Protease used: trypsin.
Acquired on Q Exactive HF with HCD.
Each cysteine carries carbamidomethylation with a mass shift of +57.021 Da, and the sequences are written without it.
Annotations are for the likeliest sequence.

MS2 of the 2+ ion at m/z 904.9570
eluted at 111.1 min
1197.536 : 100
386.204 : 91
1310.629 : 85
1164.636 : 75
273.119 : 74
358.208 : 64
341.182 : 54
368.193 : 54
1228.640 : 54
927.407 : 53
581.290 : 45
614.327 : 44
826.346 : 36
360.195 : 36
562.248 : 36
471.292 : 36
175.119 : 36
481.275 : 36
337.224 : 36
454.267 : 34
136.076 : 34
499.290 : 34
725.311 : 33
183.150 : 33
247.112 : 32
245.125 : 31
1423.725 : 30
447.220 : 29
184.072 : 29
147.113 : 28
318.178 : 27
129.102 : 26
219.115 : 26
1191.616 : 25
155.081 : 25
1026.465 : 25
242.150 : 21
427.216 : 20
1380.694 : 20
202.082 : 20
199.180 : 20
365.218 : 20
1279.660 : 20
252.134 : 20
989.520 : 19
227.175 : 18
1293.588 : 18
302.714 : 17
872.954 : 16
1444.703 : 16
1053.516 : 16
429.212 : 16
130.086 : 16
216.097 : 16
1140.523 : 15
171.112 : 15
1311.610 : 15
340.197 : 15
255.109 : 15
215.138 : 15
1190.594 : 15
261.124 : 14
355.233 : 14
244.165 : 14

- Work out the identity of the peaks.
  y(1) 147.113 | y(3) 318.178 | y(4) 447.220 | y(5) 562.248 | y(6) 725.311 | y(7) 826.346 | y(8) 927.407 | y(9) 1026.465 | y(10) 1140.523 | y(11) 1197.536 | y(12) 1310.629 | y(13) 1423.725 | b(3) 202.082 | b(4) 273.119 | b(5) 386.204 | b(6) 499.290 | y(1)-H2O 129.102 | y(1)-NH3 130.086 | y(4)-H2O 429.212 | y(12)-NH3 1293.588 | b(3)-H2O 184.072 | b(4)-H2O 255.109 | b(5)-H2O 368.193 | b(6)-H2O 481.275 | a(4) 245.125 | a(5) 358.208 | a(6) 471.292 | LG internal 171.112 | LI-CO internal 199.180 | SGA internal 216.097 | LI internal 227.175 | GAL internal 242.150 | GALI internal 355.233 | immonium Y 136.076

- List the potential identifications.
  GSGALILGNVTTYDENGK (very high, 99%)